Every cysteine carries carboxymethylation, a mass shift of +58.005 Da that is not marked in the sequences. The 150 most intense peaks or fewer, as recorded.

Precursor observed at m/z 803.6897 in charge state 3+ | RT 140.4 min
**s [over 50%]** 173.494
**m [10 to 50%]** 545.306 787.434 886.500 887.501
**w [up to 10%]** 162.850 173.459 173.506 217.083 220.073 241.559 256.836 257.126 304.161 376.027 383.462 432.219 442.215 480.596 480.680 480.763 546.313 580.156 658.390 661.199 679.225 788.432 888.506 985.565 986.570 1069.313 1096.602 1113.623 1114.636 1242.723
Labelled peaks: 304.161 y2, 432.219 y3, 545.306 y4, 658.390 y5, 787.434 y6, 886.500 y7, 985.565 y8, 1113.623 y9, 217.083 b2, 580.156 b5, 679.225 b6, 1069.313 b9, 1096.602 y9-NH3, 257.126 int QQ, 546.313 y4 isotope, 788.432 y6 isotope, 887.501 y7 isotope, 888.506 y7 2nd isotope, 986.570 y8 isotope, 1114.636 y9 isotope
Proposed sequence: TDSCDVNDCVQQVVELLQER
Estimated confidence: almost certain
Molecular formula: C96H157N27O41S2; Monoisotopic mass: 2408.0472 Da; Cleavages seen: 12 of 19; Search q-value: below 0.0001; Measured neutral mass: 2408.047 Da

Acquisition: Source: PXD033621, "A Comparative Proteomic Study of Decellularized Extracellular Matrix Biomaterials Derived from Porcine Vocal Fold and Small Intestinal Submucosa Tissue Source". The material is from Sus scrofa. Proteolysis was carried out with trypsin. The mass spectrometer used for acquisition was Orbitrap Fusion.